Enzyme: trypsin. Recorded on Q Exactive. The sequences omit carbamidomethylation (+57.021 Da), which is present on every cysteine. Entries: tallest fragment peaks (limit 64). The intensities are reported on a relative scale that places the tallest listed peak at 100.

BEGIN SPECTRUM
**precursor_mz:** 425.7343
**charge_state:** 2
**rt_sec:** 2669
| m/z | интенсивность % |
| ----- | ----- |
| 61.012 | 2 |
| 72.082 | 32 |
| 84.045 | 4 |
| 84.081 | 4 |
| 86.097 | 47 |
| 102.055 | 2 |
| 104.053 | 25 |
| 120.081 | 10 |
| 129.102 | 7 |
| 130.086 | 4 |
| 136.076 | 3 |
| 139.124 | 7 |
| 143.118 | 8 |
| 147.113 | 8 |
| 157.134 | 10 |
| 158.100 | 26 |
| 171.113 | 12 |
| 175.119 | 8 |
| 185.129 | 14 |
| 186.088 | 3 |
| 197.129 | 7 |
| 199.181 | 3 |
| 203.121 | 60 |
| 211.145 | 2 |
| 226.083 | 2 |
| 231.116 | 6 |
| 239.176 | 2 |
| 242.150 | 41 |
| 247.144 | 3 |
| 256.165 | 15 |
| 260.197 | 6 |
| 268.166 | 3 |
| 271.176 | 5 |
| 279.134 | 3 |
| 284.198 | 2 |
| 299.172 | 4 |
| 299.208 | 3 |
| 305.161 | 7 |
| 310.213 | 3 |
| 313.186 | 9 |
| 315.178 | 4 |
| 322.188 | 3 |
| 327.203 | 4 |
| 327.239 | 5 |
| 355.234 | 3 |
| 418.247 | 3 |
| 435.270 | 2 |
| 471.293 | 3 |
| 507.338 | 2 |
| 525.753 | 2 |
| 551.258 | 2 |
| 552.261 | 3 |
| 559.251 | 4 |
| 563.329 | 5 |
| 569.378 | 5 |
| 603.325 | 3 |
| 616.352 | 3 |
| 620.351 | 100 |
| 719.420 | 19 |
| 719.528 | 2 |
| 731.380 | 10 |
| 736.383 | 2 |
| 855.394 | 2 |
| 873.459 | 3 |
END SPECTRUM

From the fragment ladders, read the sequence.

Since the precursor at m/z 425.7343 has charge 2+, its neutral mass is 849.454 Da.

We read the y series from the C-terminus, starting from water plus a proton (19.018):
y1 175.119: +156.101 = R
y2 322.188: +147.069 = F
y3 435.270: +113.082 = L/I
y(n) 563.329: +128.059 = possibly Q, or A + G (order not shown)
y(n) 620.351: +57.022 = G
y(n) 719.420: +99.069 = V
Step from the final y ion to the whole peptide (MH+): 131.04 = M

These steps get as far as MVG[gap 128.059]LFR, leaving the gaps open. Leu and Ile weigh the same, so both are written L.

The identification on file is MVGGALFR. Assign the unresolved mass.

128.059 Da is GA, whose residues add up to 128.059.
Calculated mass 849.453 Da; observed 849.454 Da.

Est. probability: 99%
Matched peaks:
72.082  imm V
86.097  imm L/I
104.053  imm M
120.081  imm F
157.134  int(AL-28)
175.119  y1
185.129  int(AL)
186.088  int(GGA)
203.121  a2
231.116  b2
242.150  int(GAL)
299.172  int(GGAL)
305.161  y2-17
322.188  y2
418.247  y3-17
435.270  y3
563.329  y5
603.325  y6-17
620.351  y6
719.420  y7